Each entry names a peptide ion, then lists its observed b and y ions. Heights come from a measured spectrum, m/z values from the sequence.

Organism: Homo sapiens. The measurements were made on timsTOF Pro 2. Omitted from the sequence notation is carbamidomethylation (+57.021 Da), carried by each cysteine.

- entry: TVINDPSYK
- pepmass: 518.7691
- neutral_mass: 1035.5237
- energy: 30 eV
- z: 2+
# m/z (Th)	rel_int [%]	Ion
310.18	59	y2+
397.21	26	y3+
494.26	90	y4+
609.29	33	y5+
723.33	100	y6+
836.41	53	y7+
935.48	35	y8+
END

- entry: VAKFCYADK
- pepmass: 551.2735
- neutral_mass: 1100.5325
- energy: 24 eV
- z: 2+
# m/z (Th)	rel_int [%]	Ion
299.21	89	b3+
496.24	72	y4+
656.27	95	y5+
769.37	76	b6+
803.34	58	y6+
840.41	41	b7+
931.43	81	y7+
955.43	47	b8+
1002.47	100	y8+
END

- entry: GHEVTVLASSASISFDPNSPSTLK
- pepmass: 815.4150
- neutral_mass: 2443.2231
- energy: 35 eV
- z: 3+
# m/z (Th)	rel_int [%]	Ion
545.33	75	y5+
623.31	71	b6+
736.40	69	b7+
746.40	39	y7+
807.44	71	b8+
843.46	100	y8+
958.48	57	y9+
1105.55	67	y10+
1192.58	68	y11+
END

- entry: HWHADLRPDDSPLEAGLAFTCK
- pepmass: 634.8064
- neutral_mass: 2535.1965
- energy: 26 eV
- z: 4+
# m/z (Th)	rel_int [%]	Ion
324.15	57	b2+
408.19	38	y3+
532.24	44	b4+
555.26	40	y4+
555.29	36	y10++
622.28	68	b10++
626.30	78	y5+
647.27	24	b5+
665.80	100	b11++
739.38	7	y6+
770.87	52	b13++
796.40	68	y7+
835.39	69	b14++
867.44	85	y8+
870.91	59	b15++
899.42	66	b16++
955.96	49	b17++
991.48	34	b18++
996.48	15	y9+
1109.57	39	y10+
END

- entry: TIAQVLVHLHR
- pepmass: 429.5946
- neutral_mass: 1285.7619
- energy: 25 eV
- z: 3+
# m/z (Th)	rel_int [%]	Ion
215.14	51	b2+
281.66	69	y4++
312.18	56	y2+
387.74	81	y6++
414.23	75	b4+
425.26	51	y3+
437.27	80	y7++
501.30	46	y8++
536.82	82	y9++
562.32	50	y4+
593.36	57	y10++
661.39	56	y5+
774.47	100	y6+
873.54	33	y7+
1001.60	53	y8+
END

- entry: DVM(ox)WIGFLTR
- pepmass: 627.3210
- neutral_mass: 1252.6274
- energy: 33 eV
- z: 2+
# m/z (Th)	rel_int [%]	Ion
276.17	75	y2+
362.14	54	b3+
389.25	73	y3+
536.32	63	y4+
548.22	19	b4+
593.34	100	y5+
706.42	43	y6+
718.32	28	b6+
892.50	36	y7+
1039.54	28	y8+
END

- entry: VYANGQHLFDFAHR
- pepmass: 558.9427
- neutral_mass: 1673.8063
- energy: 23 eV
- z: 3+
# m/z (Th)	rel_int [%]	Ion
263.14	25	b2+
383.21	19	y3+
448.22	46	b4+
530.28	46	y4+
614.30	50	y10++
645.31	40	y5+
671.33	70	y11++
706.84	100	y12++
788.38	34	y13++
792.38	38	y6+
905.46	26	y7+
END

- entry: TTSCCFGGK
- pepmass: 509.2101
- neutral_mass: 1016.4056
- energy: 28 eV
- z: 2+
# m/z (Th)	rel_int [%]	Ion
261.16	54	y3+
408.22	100	y4+
568.25	71	y5+
728.29	100	y6+
815.32	87	y7+
916.37	55	y8+
END

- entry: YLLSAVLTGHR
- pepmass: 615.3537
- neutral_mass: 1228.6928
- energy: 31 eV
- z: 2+
# m/z (Th)	rel_int [%]	Ion
277.15	12	b2+
369.20	43	y3+
390.24	24	b3+
470.25	43	y4+
477.27	52	b4+
548.31	27	b5+
583.33	86	y5+
647.38	29	b6+
682.40	61	y6+
753.44	31	y7+
760.46	31	b7+
840.47	100	y8+
953.55	69	y9+
1055.59	27	b10+
1066.64	31	y10+
END

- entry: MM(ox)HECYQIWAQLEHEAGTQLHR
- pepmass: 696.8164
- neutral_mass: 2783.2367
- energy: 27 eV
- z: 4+
# m/z (Th)	rel_int [%]	Ion
425.26	48	y3+
434.64	48	b6++
498.67	100	b7++
524.77	79	y9++
555.21	76	b8++
645.83	52	y11++
648.25	67	b9++
709.86	53	y12++
745.38	55	y13++
838.42	36	y14++
868.28	25	b6+
894.96	37	y15++
911.47	59	y8+
996.34	46	b7+
1065.95	59	b17++
1109.42	38	b8+
END

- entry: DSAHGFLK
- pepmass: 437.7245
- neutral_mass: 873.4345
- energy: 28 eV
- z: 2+
# m/z (Th)	rel_int [%]	Ion
203.07	34	b2+
260.20	40	y2+
407.27	35	y3+
411.16	26	b4+
464.29	56	y4+
468.18	58	b5+
601.35	66	y5+
615.25	100	b6+
672.38	43	y6+
728.34	21	b7+
759.41	35	y7+
END